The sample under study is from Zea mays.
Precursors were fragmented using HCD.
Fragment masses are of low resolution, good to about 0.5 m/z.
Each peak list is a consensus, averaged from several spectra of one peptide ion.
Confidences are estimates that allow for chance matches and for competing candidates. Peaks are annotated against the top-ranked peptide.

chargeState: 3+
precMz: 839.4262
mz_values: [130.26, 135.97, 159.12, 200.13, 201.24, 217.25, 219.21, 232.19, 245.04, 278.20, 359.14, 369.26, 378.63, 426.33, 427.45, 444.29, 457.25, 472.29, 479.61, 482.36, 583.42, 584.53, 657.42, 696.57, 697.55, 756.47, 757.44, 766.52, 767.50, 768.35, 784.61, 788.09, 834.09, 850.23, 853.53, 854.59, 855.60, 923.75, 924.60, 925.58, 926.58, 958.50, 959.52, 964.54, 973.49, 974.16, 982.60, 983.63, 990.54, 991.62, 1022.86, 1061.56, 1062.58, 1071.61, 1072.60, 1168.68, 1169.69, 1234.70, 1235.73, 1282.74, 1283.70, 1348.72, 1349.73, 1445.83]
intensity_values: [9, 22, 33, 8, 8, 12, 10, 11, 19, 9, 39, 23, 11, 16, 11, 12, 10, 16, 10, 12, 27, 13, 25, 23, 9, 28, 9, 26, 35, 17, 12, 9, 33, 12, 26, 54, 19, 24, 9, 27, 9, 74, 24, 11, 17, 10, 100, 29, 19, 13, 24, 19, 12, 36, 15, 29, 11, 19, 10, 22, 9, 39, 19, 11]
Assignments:
y2 +GR	232.19
y3 +H	369.26
y4 +I	482.36
y5 +T	583.42
y6 +I	696.57
y7 +A	767.50
y8 +S	854.59
y9 +A	925.58
y10 +G	982.60
y11 +W	1168.68
y12 +N	1282.74
y13 +Y	1445.83
b4	457.25
b6 +SL	657.42
b7 +V	756.47
b9 +SD	958.50
b10 +I	1071.61
b11 +Y	1234.70
b12 +N	1348.72
immonium W	159.12
y5 isotope	584.53
y6 isotope	697.55
b7 isotope	757.44
y7 isotope	768.35
y8 isotope	855.60
y9 isotope	926.58
b9 isotope	959.52
y10 isotope	983.63
b10 isotope	1072.60
y11 isotope	1169.69
b11 isotope	1235.73
y12 isotope	1283.70
b12 isotope	1349.73
Peptide candidates:
- NRADSLVSDIYNWGASAITIHGR	0.99
Molecular formula: C109H170N34O35 | Monoisotopic mass: 2515.2568 Da | Matched intensity: 63% | Bonds covered: 16 of 22